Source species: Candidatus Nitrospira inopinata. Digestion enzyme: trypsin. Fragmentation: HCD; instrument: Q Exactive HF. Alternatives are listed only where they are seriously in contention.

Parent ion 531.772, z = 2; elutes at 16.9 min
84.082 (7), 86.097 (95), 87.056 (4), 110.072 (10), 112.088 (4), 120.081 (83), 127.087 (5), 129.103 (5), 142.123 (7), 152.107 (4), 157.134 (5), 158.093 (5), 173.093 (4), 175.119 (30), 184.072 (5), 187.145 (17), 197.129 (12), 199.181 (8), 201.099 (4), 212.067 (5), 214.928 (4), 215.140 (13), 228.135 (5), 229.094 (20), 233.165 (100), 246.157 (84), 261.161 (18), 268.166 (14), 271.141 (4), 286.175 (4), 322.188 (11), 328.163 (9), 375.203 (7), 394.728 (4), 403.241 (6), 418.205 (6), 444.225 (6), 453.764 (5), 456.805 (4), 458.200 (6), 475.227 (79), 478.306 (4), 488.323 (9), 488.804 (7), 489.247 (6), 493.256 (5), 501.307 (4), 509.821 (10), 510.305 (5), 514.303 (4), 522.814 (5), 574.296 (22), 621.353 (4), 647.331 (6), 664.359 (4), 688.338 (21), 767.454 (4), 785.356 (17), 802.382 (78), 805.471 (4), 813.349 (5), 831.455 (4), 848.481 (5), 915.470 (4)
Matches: {"FINNVGGDAR": "99%"}
Modified residues: none; Bonds covered: 8 of 9; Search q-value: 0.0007; Protein: Group 1 truncated hemoglobin (NITINOP_3147, A0A0S4KUQ2); Location: 49-58; Species: Candidatus Nitrospira; Neutral mass: 1061.529 Da; Order not fixed by the main ion series: G7-D8
Peak labels: 175.12 = y1, 246.16 = y2, 418.21 = y4, 475.23 = y5, 574.30 = y6, 688.34 = y7, 802.38 = y8, 915.47 = y9, 261.16 = b2, 375.20 = b3, 489.25 = b4, 158.09 = y1-NH3, 458.20 = y5-NH3, 785.36 = y8-NH3, 233.17 = a2, 201.10 = int NN-CO, 228.14 = int IN, 229.09 = int NN, 271.14 = int NVG, 328.16 = int NNV, 86.10 = imm L/I, 87.06 = imm N, 112.09 = imm R-NH3, 120.08 = imm F